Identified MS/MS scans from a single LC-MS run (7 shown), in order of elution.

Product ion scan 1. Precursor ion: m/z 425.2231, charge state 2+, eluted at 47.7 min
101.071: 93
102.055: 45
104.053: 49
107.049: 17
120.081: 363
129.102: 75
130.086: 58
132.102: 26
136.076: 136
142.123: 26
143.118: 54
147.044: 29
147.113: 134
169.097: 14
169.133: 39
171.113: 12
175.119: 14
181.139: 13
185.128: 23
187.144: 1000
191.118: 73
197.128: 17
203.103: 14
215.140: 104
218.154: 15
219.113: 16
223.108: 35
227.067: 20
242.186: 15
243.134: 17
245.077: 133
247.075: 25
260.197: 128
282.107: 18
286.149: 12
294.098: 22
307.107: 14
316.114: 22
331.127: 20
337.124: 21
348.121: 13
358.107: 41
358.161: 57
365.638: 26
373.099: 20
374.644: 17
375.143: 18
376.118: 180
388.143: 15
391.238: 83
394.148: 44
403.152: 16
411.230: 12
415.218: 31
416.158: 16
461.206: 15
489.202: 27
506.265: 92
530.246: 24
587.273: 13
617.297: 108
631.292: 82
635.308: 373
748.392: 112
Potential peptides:
#1 TLEDMLK, confident, 99%
Backbone bonds with an ion: 6 of 6 | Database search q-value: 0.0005 | Species: Homo sapiens | Observed mass: 848.432 Da
Ions assigned:
| m/z | ion |
|---|---|
| 147.113 | y1 |
| 260.197 | y2 |
| 391.238 | y3 |
| 506.265 | y4 |
| 635.308 | y5 |
| 748.392 | y6 |
| 215.140 | b2 |
| 129.102 | y1-H2O |
| 130.086 | y1-NH3 |
| 242.186 | y2-H2O |
| 617.297 | y5-H2O |
| 197.128 | b2-H2O |
| 187.144 | a2 |
| 227.067 | internal ED-H2O |
| 243.134 | internal LE |
| 245.077 | internal ED |
| 247.075 | internal DM |
| 358.107 | internal EDM-H2O |
| 358.161 | internal LED |
| 376.118 | internal EDM |
| 489.202 | internal LEDM |
| 102.055 | imm E |
| 104.053 | imm M |

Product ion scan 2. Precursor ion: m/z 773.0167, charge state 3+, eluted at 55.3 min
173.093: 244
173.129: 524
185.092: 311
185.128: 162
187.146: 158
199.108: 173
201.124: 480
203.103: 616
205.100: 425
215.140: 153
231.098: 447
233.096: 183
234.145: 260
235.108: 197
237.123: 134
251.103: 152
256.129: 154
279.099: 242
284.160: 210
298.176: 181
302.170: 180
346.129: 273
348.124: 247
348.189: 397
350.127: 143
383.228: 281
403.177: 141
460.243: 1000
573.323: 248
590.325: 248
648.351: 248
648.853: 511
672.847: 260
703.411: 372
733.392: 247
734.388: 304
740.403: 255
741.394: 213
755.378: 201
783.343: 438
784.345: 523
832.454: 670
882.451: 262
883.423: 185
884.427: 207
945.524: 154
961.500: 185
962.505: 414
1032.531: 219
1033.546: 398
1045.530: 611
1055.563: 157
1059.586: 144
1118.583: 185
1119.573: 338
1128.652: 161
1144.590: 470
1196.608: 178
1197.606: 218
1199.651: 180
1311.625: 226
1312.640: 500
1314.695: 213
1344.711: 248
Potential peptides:
#1 ATTTYDFDC[+125.0477]DNLELK[+114.0429]SNK, probable, 90%
Species: Homo sapiens | Observed mass: 2316.028 Da
Ions assigned:
| m/z | ion |
|---|---|
| 348.189 | y3 |
| 590.325 | y4 |
| 703.411 | y5 |
| 832.454 | y6 |
| 1059.586 | y8 |
| 173.093 | b2 |
| 256.129 | b3-H2O |

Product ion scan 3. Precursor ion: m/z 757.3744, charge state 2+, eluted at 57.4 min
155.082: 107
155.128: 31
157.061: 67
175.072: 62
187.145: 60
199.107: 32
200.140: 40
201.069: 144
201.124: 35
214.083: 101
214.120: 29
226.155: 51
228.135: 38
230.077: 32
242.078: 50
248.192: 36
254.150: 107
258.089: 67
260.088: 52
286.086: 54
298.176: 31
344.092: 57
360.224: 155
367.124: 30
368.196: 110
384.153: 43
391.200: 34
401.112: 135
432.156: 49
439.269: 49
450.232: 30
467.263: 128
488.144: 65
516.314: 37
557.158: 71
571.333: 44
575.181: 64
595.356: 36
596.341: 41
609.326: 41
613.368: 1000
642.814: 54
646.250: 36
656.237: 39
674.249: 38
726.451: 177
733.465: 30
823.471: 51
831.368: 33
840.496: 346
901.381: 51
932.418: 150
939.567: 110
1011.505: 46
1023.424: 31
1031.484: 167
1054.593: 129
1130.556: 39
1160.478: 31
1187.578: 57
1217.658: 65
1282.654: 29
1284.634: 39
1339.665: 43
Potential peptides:
#1 SSGC[+125.0477]DVNLPGVNVK, probable, 90%
Species: Homo sapiens | Observed mass: 1512.734 Da
Ions assigned:
| m/z | ion |
|---|---|
| 360.224 | y3 |
| 516.314 | y5 |
| 613.368 | y6 |
| 726.451 | y7 |
| 840.496 | y8 |
| 939.567 | y9 |
| 1054.593 | y10 |
| 1282.654 | y11 |
| 1339.665 | y12 |
| 175.072 | b2 |
| 575.181 | b5 |
| 674.249 | b6 |
| 901.381 | b8 |
| 596.341 | y6-NH3 |
| 823.471 | y8-NH3 |
| 157.061 | b2-H2O |
| 214.083 | b3-H2O |
| 557.158 | b5-H2O |
| 656.237 | b6-H2O |
| 646.250 | a6 |
| 155.082 | internal PG |
| 200.140 | internal NL-CO |
| 214.120 | internal VN |
| 228.135 | internal NL |
| 254.150 | internal PGV |
| 286.086 | internal GC[+125.0477] |
| 344.092 | internal C[+125.0477]D |
| 368.196 | internal PGVN |
| 401.112 | internal GC[+125.0477]D |
| 467.263 | internal PGVNV |
| 488.144 | internal SGC[+125.0477]D |

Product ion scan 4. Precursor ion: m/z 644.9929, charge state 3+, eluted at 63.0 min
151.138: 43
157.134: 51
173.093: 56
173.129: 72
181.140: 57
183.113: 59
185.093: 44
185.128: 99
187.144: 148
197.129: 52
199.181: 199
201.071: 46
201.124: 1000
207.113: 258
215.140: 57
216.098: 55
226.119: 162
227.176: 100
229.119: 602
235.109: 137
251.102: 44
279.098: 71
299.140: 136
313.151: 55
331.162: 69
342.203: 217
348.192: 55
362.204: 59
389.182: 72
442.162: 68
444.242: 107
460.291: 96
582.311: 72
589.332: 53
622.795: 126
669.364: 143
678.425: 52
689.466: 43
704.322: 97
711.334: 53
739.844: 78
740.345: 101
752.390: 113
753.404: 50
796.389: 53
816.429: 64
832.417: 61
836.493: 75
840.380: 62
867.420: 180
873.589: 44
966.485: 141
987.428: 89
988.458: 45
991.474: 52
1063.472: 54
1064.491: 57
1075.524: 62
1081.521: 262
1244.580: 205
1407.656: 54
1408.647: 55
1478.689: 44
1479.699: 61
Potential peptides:
#1 DLLIAYYDVDYEKNAK, confident, 99%
Backbone bonds with an ion: 11 of 15 | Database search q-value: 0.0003 | Species: Homo sapiens | Observed mass: 1931.957 Da
Ions assigned:
| m/z | ion |
|---|---|
| 460.291 | y4 |
| 589.332 | y5 |
| 752.390 | y6 |
| 867.420 | y7 |
| 966.485 | y8 |
| 1081.521 | y9 |
| 1244.580 | y10 |
| 622.795 | y10^2+ |
| 1407.656 | y11 |
| 704.322 | y11^2+ |
| 1478.689 | y12 |
| 739.844 | y12^2+ |
| 796.389 | y13^2+ |
| 229.119 | b2 |
| 342.203 | b3 |
| 1064.491 | y9-NH3 |
| 201.124 | a2 |
| 157.134 | internal IA-CO |
| 185.128 | internal IA |
| 199.181 | internal LL-CO |
| 207.113 | internal AY-CO |
| 227.176 | internal LL |
| 235.109 | internal AY |
| 251.102 | internal YD-CO |
| 279.098 | internal YD |
| 348.192 | internal IAY |
| 442.162 | internal YYD |
| 740.345 | y12^2+ iso1 |
| 1479.699 | y12 iso1 |
Apparently also in the isolation window: TTQIPQYLFEEGYTNK, charge 3, m/z 644.65; its peaks: b3 331.162, y3 362.204, y6 711.334, b7 832.417, y7 840.380

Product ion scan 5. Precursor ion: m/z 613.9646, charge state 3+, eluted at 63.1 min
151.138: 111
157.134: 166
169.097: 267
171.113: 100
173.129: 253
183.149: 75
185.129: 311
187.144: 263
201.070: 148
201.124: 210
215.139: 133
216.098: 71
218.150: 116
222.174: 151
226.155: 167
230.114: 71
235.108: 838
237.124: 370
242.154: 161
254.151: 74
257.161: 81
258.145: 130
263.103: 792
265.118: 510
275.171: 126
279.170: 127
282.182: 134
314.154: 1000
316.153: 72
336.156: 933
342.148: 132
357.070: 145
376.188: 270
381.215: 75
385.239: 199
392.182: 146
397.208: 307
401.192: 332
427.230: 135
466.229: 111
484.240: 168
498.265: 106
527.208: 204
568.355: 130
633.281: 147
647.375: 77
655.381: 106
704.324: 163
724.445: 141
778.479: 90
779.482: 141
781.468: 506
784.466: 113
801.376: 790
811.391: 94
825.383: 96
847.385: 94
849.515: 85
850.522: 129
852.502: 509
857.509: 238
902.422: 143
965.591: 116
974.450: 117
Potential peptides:
#1 C[+125.0477]IPALDSLTPANEDQK, probable, 90%
Species: Homo sapiens | Observed mass: 1838.872 Da
Ions assigned:
| m/z | ion |
|---|---|
| 275.171 | y2 |
| 633.281 | y5 |
| 704.324 | y6 |
| 801.376 | y7 |
| 401.192 | y7^2+ |
| 902.422 | y8 |
| 342.148 | b2 |
| 825.383 | b7 |
| 257.161 | y2-H2O |
| 258.145 | y2-NH3 |
| 392.182 | y7-H2O^2+ |
| 201.070 | a1 |
| 314.154 | a2 |
| 282.182 | internal IPA |
| 316.153 | internal LDS |
| 397.208 | internal PALD |
| 484.240 | internal PALDS |
| 527.208 | internal PANED |

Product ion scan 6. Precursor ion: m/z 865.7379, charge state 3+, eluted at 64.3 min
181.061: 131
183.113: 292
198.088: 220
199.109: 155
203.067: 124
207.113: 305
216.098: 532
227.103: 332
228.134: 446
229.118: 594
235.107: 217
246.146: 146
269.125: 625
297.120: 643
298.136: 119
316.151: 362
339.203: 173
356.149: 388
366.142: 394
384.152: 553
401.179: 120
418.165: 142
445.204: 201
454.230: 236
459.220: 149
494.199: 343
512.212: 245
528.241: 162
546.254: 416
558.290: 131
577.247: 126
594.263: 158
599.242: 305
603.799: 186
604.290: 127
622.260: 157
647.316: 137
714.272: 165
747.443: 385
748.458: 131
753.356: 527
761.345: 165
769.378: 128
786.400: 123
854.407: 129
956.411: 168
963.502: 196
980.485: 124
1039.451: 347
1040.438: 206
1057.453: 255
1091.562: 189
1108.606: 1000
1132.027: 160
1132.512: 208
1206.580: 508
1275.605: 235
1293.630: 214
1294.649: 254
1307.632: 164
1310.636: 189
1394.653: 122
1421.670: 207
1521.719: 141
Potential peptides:
#1 (-17.03)-QGGASQSDK(+114.04)TPEELFHPLGADSQV, probable, 90%
Backbone bonds with an ion: 10 of 23 | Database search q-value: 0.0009 | Species: Homo sapiens | Observed mass: 2594.192 Da
Ions assigned:
| m/z | ion |
|---|---|
| 246.146 | y2 |
| 786.400 | y8 |
| 297.120 | b4 |
| 384.152 | b5 |
| 512.212 | b6 |
| 599.242 | b7 |
| 714.272 | b8 |
| 956.411 | b9 |
| 1057.453 | b10 |
| 1132.027 | b21^2+ |
| 228.134 | y2-H2O |
| 229.118 | y2-NH3 |
| 316.151 | y3-NH3 |
| 769.378 | y8-NH3 |
| 1294.649 | y12-H2O |
| 1521.719 | y14-NH3 |
| 366.142 | b5-H2O |
| 494.199 | b6-H2O |
| 1039.451 | b10-H2O |
| 1040.438 | b10-NH3 |
| 198.088 | a3 |
| 269.125 | a4 |
| 216.098 | internal GAS |
| 339.203 | internal PLGA |
| 356.149 | internal PEE |
| 445.204 | internal SDK(+114.04) |
| 454.230 | internal PLGAD |
| 459.220 | internal DK(+114.04)T |
| 546.254 | internal SDK(+114.04)T |
| 753.356 | internal PEELFH |

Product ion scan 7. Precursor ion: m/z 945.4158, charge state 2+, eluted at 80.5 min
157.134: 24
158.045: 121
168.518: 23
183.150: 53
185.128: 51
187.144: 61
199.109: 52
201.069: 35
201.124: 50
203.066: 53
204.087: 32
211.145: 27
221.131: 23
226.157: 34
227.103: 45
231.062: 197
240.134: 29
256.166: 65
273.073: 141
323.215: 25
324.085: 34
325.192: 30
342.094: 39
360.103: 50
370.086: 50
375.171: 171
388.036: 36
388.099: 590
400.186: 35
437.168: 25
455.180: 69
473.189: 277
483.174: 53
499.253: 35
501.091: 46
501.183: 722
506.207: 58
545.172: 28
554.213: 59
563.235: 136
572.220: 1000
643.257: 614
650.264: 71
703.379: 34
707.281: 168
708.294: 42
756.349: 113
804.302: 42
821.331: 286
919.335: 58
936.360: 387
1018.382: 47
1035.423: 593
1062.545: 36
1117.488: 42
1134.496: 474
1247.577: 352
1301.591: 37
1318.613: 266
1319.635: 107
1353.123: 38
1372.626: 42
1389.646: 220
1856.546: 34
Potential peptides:
#1 [+42.0106]-DDDIAALVVDNGSGMC[+125.0477]K, probable, 90%
Species: Homo sapiens | Observed mass: 1888.817 Da
Ions assigned:
| m/z | ion |
|---|---|
| 375.171 | y2 |
| 506.207 | y3 |
| 563.235 | y4 |
| 650.264 | y5 |
| 707.281 | y6 |
| 821.331 | y7 |
| 936.360 | y8 |
| 1035.423 | y9 |
| 1134.496 | y10 |
| 1247.577 | y11 |
| 1318.613 | y12 |
| 1389.646 | y13 |
| 158.045 | b1 |
| 273.073 | b2 |
| 388.099 | b3 |
| 501.183 | b4 |
| 572.220 | b5 |
| 643.257 | b6 |
| 756.349 | b7 |
| 804.302 | y7-NH3 |
| 919.335 | y8-NH3 |
| 1301.591 | y12-NH3 |
| 1372.626 | y13-NH3 |
| 370.086 | b3-H2O |
| 483.174 | b4-H2O |
| 554.213 | b5-H2O |
| 360.103 | a3 |
| 473.189 | a4 |
| 157.134 | internal IA-CO |
| 185.128 | internal IA |
| 203.066 | internal DD-CO |
| 231.062 | internal DD |
| 256.166 | internal IAA |

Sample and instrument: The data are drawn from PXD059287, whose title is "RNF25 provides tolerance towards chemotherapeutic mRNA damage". Source species: Homo sapiens. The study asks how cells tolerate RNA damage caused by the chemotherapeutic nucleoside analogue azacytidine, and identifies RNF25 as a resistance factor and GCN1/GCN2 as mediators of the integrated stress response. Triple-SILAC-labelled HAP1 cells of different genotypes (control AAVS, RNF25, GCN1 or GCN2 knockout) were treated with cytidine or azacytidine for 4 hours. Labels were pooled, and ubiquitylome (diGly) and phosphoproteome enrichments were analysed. Recorded for this sample: strain: HAP1; material: cells; dose: 5 µM; time: 4 hours; extract: diGly (ubiquitin remnant) peptide enrichment. The proteins were cleaved with trypsin. Spectra from Q Exactive Plus, fragmentation method HCD.